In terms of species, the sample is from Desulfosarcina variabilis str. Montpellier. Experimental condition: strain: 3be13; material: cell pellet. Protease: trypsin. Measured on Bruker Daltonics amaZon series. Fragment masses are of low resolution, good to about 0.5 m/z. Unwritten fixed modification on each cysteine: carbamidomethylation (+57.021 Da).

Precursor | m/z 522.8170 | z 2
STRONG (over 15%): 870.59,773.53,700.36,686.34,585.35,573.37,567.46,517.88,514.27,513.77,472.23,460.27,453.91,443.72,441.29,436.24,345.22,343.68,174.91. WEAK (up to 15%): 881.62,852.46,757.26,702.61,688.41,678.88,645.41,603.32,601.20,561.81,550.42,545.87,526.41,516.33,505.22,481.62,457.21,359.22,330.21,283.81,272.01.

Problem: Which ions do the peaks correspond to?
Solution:
y(1) 174.91
b(3) 272.01
y(6)^2 343.68
y(3) 345.22
b(4) 359.22
y(8)^2 443.72
y(4) 460.27
b(5) 472.23
prec-18^2 513.77
b(6)-18 567.46
y(5) 573.37
b(6) 585.35
y(6) 686.34
b(7) 700.36
b(8) 757.26
y(7) 773.53
b(9)-18 852.46
b(9) 870.59

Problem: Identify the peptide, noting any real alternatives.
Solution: ASLSLLDGIR (very strong)

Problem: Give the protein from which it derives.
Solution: Ribosome-recycling factor (frr, A0A5K7ZGJ1, Desulfosarcina widdelii), residues 32 to 41.